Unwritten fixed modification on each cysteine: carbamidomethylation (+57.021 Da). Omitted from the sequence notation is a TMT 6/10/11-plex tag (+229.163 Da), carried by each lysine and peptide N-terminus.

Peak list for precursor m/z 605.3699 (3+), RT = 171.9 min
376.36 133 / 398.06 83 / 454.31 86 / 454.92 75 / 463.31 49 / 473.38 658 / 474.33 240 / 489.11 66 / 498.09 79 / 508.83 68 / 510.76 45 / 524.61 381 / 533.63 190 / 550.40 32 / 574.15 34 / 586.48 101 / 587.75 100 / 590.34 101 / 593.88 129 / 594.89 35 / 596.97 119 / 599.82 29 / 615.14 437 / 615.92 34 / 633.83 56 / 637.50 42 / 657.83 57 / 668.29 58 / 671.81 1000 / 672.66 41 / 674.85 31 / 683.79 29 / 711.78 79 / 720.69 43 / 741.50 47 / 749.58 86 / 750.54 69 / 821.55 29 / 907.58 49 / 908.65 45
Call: NISHLISAYLPK, probability 99%
Modifications: only the fixed ones; Elemental formula: C79[13C]8H142N18[15N]2O21; Mass error: +0.6 ppm; Backbone bonds with an ion: 6 of 11; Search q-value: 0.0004; Organism: Homo sapiens; Precursor neutral mass: 1813.088 Da
Fragment ions: [(671.81, "b10++"), (473.38, "y2"), (615.14, "b9++"), (524.61, "b8-H2O++"), (474.33, "y2 isotope"), (533.63, "b8++"), (376.36, "y1"), (586.48, "y3"), (454.31, "y6++ or b6++"), (749.58, "y4"), (398.06, "b5++"), (498.09, "b7++")]

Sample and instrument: The sample originates from Homo sapiens. Sample conditions: run type: fraction series; strain: Jurkat; material: cells; health: T-cell acute lymphoblastic leukemia cell line; time: 4 hours; tmt channels: vehicle (DMSO) x3, ALV1 1 µM, ALV2 1 µM; fraction: 18. The enzyme used for digestion was trypsin. Acquisition: CID on Orbitrap Fusion Lumos. The fragment scans are low resolution (about ±0.5 m/z).